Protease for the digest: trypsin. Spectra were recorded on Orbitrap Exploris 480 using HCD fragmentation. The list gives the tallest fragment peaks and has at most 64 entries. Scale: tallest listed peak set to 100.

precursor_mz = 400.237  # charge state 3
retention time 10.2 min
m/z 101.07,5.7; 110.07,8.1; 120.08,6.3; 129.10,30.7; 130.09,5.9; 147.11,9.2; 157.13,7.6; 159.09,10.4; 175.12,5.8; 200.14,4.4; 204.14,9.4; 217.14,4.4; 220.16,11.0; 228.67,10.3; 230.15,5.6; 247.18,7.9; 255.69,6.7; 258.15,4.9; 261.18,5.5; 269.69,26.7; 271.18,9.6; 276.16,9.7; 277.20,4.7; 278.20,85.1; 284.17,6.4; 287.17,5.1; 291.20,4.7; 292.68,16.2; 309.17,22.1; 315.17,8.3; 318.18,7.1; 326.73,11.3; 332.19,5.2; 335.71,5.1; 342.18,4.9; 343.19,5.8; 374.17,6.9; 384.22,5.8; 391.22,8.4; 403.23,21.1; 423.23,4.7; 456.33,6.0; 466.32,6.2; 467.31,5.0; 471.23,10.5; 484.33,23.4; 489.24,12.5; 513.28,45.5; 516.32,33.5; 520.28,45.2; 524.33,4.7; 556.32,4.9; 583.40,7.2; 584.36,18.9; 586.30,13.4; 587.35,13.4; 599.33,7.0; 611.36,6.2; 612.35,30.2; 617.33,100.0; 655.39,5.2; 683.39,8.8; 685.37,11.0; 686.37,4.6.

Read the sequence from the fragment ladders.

The precursor at m/z 400.237 with charge 3+ has a neutral mass of 1197.689 Da.

y series, read from the C-terminus, beginning at water plus a proton (19.018):
y1 147.11: +128.09 = K
y2 204.14: +57.03 = G
y3 332.19: +128.05 = Q
y4 403.23: +71.04 = A
y5 516.32: +113.09 = L/I
y6 587.35: +71.03 = A
Step from the last y ion to MH+: 611.35 = a gap (residues unknown)

b ions in order from the N-terminus, measured from a proton (1.007):
b? 513.28: +512.27 = a gap (residues unknown)
b? 612.35: +99.07 = V
b? 683.39: +71.04 = A

Partial sequence: (512.27 Da)VALAQGK. Mass does not tell L from I, so L stands for either.

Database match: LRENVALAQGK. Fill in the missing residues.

- LREN: calculated 512.271, observed 512.27
Whole peptide: calculated 1197.683 Da, measured 1197.689.

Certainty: 99%
Identified fragments:
513.28  b4
516.32  y5
129.10  y1-18
612.35  b5
403.23  y4
584.36  a5
587.35  y6
204.14  y2
147.11  y1
683.39  b6
315.17  y3-17
130.09  y1-17
384.22  internal-ALAQ
101.07  immonium Q
655.39  a6
332.19  y3
Apparently also in the isolation window: KKQVVPPFEK (3+, m/z 400.58): y2 276.16, y3 423.23, b4 484.33, y4 520.28, b5 583.40, y5 617.33